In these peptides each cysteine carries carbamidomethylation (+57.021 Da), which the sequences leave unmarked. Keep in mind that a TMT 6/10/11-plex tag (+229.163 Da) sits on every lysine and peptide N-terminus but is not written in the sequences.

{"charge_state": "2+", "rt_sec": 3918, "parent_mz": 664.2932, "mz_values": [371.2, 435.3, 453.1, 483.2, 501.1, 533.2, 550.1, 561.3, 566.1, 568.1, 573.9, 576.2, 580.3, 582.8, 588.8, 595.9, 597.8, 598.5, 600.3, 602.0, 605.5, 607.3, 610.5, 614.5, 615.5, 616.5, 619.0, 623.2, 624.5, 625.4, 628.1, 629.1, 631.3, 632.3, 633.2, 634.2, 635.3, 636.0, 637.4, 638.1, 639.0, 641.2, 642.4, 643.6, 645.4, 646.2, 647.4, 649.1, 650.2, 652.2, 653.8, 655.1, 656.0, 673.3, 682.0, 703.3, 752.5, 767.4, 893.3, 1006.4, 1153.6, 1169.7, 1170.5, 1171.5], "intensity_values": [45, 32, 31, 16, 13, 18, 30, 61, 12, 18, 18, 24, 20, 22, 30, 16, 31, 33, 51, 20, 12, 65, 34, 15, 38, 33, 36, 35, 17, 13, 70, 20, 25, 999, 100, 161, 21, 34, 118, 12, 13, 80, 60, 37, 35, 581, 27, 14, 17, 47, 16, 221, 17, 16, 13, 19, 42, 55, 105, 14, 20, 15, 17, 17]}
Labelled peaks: 435.3: y(3) +IM[Oxidation]R; 607.3: y(5) +GD; 767.4: y(6) +C; 561.3: b(3) +ESD; 893.3: b(6) +CGD; 655.1: p-H2O++
Best hit: ESDCGDIM[Oxidation]R
Confidence: high, 90%
Formula: C48[13C]4H87N14[15N]O21S2
Calculated monoisotopic mass: 1326.5747 Da
Precursor error: -2.1 ppm
Matched intensity: 14%
Protein: Spermidine/spermine N1-acetyltransferase family member 2 (Sat2, A0A0G2K1J8)
Protein positions: 95-103
Species: Rattus norvegicus

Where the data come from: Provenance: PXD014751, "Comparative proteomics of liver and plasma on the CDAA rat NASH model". The sample was sourced from Rattus norvegicus. Recorded for this sample: strain: Han Wistar (RjHan:WI); time: 12 weeks on diet; diet: CDAA and CSAA animals mixed in one TMT plex. Digest: trypsin. The instrument in this experiment was Orbitrap Fusion Lumos; ions were fragmented by CID. Fragment tolerance: 0.5 m/z.